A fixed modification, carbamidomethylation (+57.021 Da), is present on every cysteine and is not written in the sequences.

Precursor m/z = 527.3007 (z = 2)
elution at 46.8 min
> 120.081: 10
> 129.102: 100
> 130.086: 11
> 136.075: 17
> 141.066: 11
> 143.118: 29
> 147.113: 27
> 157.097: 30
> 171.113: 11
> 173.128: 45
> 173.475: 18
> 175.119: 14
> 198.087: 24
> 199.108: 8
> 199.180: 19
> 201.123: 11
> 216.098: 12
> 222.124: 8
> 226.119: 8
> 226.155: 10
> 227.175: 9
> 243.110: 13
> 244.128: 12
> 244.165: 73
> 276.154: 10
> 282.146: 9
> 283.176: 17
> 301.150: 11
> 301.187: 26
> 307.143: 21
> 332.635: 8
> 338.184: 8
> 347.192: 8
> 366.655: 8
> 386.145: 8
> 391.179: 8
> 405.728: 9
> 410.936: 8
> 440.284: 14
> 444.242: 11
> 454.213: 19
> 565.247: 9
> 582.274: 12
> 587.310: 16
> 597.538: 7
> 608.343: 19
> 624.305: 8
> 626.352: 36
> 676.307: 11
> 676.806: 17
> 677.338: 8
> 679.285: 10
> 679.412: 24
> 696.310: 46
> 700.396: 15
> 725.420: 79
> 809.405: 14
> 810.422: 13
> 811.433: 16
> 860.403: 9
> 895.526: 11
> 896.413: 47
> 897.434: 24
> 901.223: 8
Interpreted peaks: 147.113 [y1 +K] | 244.165 [y2 +P] | 440.284 [y4 +PV] | 626.352 [y6 +S[Formyl]A] | 725.420 [y7 +V] | 895.526 [y9 +GI] | 216.098 [b3 +GTG] | 810.422 [b9] | 129.102 [y1-H2O] | 130.086 [y1-NH3] | 226.155 [y2-H2O] | 608.343 [y6-H2O] | 141.066 [b2-H2O] | 198.087 [b3-H2O]
Putative IDs: {"GTGIVS[Formyl]APVPK": 0.90}
Precursor mass error: +0.2 ppm | Bond coverage: 7 of 10 | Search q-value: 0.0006 | Protein: Small ribosomal subunit protein uS5 (Rps2, P25444) | Residues: 201-211 | Residues the ladder does not order: G1-T2, S6-A7, P8-V9

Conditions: Source species: Mus musculus. Experimental condition: strain: CD-1 IGS. Digestion was done with trypsin. These spectra were measured on Orbitrap Fusion.